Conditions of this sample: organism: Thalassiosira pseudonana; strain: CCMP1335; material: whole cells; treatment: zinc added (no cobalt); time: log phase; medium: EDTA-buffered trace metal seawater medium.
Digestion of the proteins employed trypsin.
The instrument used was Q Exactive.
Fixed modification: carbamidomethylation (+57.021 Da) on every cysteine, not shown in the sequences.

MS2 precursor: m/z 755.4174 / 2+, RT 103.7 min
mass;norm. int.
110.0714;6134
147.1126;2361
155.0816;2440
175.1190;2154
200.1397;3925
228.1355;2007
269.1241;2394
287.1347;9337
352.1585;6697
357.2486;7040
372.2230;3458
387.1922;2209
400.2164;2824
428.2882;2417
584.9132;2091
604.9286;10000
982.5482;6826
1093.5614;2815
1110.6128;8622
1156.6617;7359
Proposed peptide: ATNIQDLPGATAPLK
P(correct): 90%
PTMs: none
Chemical formula: C66H112N18O22
Monoisotopic mass: 1508.8199 Da
Mass error: +0.3 ppm
Bonds covered: 6 of 14
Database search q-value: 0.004
Protein match: Uncharacterized protein (THAPSDRAFT_270221, B8BX75)
Observed mass: 1508.820 Da
Labelled peaks: b3 287.1347, y11 1110.6128, y3 357.2486, y10 982.5482, internal NI-CO 200.1397, a4 372.2230, b4 400.2164, b2-H2O 155.0816, y4 428.2882, b3-H2O 269.1241, y1 147.1126, internal NI 228.1355